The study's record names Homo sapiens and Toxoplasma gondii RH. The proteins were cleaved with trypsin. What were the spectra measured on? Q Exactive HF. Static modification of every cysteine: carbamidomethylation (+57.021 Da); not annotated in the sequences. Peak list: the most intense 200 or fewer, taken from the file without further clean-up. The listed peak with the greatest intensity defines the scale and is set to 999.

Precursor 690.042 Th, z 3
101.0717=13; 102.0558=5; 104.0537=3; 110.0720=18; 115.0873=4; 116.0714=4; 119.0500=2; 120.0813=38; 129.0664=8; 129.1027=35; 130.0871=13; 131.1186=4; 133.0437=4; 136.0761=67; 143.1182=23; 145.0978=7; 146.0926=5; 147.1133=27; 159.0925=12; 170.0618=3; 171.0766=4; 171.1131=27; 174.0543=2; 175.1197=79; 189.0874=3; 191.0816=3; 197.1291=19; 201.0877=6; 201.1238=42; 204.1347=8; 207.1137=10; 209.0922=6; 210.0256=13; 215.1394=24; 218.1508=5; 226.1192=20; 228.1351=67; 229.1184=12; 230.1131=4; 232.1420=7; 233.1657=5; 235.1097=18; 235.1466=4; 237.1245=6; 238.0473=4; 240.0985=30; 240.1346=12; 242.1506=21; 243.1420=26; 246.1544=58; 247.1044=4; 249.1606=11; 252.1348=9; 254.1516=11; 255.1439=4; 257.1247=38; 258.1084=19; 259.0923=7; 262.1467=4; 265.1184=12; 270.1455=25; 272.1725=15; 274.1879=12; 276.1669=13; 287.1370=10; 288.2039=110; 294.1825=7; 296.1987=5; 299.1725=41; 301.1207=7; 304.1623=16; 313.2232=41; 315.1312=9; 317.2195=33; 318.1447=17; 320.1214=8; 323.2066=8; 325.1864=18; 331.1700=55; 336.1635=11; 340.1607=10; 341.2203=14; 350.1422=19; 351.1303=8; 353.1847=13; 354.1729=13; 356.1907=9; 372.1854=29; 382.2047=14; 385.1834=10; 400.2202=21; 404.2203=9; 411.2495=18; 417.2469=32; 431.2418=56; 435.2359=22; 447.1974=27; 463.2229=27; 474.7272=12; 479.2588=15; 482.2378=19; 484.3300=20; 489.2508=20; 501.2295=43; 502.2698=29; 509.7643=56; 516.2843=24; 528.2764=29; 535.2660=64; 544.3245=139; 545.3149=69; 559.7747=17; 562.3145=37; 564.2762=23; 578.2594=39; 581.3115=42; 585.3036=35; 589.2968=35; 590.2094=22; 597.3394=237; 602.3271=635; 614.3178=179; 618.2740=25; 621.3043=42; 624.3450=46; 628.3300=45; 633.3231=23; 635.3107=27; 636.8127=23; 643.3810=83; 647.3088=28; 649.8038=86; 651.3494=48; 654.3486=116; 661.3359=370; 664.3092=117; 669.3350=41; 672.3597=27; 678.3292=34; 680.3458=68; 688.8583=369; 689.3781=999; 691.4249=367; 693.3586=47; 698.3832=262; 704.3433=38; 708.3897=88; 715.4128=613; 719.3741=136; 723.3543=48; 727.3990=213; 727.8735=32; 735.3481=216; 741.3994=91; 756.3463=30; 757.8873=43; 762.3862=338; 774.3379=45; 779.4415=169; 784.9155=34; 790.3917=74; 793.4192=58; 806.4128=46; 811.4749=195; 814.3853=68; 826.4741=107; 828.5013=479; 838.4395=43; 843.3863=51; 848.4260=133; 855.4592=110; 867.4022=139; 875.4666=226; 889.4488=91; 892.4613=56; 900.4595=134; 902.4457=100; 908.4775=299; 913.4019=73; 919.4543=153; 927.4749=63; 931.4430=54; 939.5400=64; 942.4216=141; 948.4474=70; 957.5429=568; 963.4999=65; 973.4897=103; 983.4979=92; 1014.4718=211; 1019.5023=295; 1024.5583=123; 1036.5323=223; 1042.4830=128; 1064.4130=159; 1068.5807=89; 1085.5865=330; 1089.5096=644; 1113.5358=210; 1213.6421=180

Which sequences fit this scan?
- NKEELLQQQELIGQLER | 99%

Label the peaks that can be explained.
mz,ion
101.07,Q immonium
102.06,E immonium
175.12,y1+
226.12,b2-NH3+
243.14,b2+
287.14,y2-NH3+
299.17,internal IGQ
304.16,y2+
354.17,b3-H2O+
372.19,b3+
385.18,internal QQQ
400.22,y3-NH3+
417.25,y3+
501.23,b4+
528.28,y4-NH3+
545.31,y4+
585.30,y5-NH3+
602.33,y5+
614.32,b5+
698.38,y6-NH3+
715.41,y6+
719.37,y12-NH3++
727.40,b6+
811.47,y7-NH3+
828.50,y7+
838.44,b7-NH3+
855.46,b7+
939.54,y8-H2O+
957.54,y8+
983.50,b8+
1068.58,y9-NH3+
1085.59,y9+
1213.64,y10+
Probably mixed in: GAGAGGM[Oxidation]NFDTSLITPEM[Oxidation]LR, 3+, precursor 690.66. Ions: b2+ 129.07, b4+ 257.12, y2+ 288.20, y3+ 435.24, y5+ 661.34, y6+ 762.39, y7+ 875.47